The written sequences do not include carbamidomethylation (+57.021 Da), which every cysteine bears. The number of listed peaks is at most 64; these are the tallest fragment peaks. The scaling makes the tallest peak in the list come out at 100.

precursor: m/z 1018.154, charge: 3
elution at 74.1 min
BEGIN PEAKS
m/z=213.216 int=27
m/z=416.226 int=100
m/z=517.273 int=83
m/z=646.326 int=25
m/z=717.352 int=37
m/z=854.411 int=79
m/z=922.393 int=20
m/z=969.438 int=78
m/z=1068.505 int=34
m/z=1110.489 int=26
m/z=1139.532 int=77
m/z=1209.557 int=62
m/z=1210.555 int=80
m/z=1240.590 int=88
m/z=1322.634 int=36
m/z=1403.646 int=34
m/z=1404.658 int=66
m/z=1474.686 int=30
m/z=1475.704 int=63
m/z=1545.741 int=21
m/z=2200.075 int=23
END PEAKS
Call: AREWSEYSTVINAAAYTAVDHAETPSGR
Conf.: near certain
Formula: C132H198N38O46
Intensity explained: 90%
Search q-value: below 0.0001
Measured neutral mass: 3051.440 Da
Residues whose order the peaks leave open: A1-Y7, S8-T9, N12-A13, P25-R28
Peak labels:
m/z 416.226: y_4
m/z 517.273: y_5
m/z 646.326: y_6
m/z 717.352: y_7
m/z 854.411: y_8
m/z 922.393: b_7
m/z 969.438: y_9
m/z 1068.505: y_10
m/z 1110.489: b_9
m/z 1139.532: y_11
m/z 1209.557: b_10
m/z 1210.555: b_10 iso1
m/z 1240.590: y_12
m/z 1322.634: b_11
m/z 1403.646: y_13
m/z 1404.658: y_26-NH3++
m/z 1474.686: y_14
m/z 1545.741: y_15

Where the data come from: The sample analysed here came from Microbacterium sp. Conditions of this sample: strain: HG3. Digestion of the proteins employed trypsin. Acquisition instrument: Q Exactive HF.